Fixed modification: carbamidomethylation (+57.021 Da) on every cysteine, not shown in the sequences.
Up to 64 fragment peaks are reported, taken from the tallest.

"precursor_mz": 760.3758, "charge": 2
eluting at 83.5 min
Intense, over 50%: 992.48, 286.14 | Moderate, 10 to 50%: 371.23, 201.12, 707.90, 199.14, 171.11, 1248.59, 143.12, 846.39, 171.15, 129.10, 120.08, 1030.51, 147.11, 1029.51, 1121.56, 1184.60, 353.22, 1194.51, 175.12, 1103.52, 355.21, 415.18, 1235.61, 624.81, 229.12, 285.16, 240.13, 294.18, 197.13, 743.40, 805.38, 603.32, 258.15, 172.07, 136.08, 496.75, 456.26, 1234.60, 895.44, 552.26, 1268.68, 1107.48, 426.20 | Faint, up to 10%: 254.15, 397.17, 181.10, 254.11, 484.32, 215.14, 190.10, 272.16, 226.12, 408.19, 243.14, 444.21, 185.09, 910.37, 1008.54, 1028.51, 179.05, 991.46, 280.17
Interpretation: GLDIEPYEFTHAK (firm, 98%)
Modified residues: none | Molecular formula: C70H102N16O22 | Precursor mass error: +1.0 ppm | Share of listed intensity explained: 42% | Backbone bonds with an ion: 8 of 12 | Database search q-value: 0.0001 | Precursor neutral mass: 1518.737 Da
Peak identities: 120.08 imm. F, 129.10 y1-18, 136.08 imm. Y, 143.12 a2, 147.11 y1, 171.11 b2, 201.12 y2-17, 258.15 a3, 286.14 b3, 355.21 y3, 456.26 y4, 496.75 y8^2+, 552.26 y9-18^2+, 603.32 y5, 895.44 y7, 992.48 y8, 1103.52 y9-18, 1234.60 y10, 1235.61 y10 M+1

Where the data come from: The proteins underwent trypsin digestion. Fragmentation = HCD.